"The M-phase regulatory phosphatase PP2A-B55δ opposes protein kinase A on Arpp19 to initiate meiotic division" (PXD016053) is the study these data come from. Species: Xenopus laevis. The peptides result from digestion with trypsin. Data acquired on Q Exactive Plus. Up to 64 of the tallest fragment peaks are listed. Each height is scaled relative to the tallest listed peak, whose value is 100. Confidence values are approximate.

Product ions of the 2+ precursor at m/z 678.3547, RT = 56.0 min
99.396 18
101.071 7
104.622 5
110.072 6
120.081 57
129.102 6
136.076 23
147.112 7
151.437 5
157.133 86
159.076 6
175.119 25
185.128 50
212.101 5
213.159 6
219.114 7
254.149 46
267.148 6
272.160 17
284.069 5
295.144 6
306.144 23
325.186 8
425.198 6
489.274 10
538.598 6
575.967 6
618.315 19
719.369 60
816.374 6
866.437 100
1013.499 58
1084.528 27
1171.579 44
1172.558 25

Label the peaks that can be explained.
* 175.119 = y1 +R
* 489.274 = y4 +NSL
* 618.315 = y5 +E
* 719.369 = y6 +T
* 866.437 = y7 +F
* 1013.499 = y8 +F
* 1084.528 = y9 +A
* 1171.579 = y10 +S
* 185.128 = b2 +AL
* 272.160 = b3 +S
* 254.149 = b3-H2O
* 325.186 = b4-H2O
* 157.133 = a2
* 159.076 = int(SA)
* 219.114 = int(AF)
* 267.148 = int(FF-CO)
* 295.144 = int(FF)
* 306.144 = int(SAF)
* 120.081 = imm. F

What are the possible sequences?
ALSAFFTENSLR
Confidence in the match: 99%

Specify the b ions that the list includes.
b2 and b3.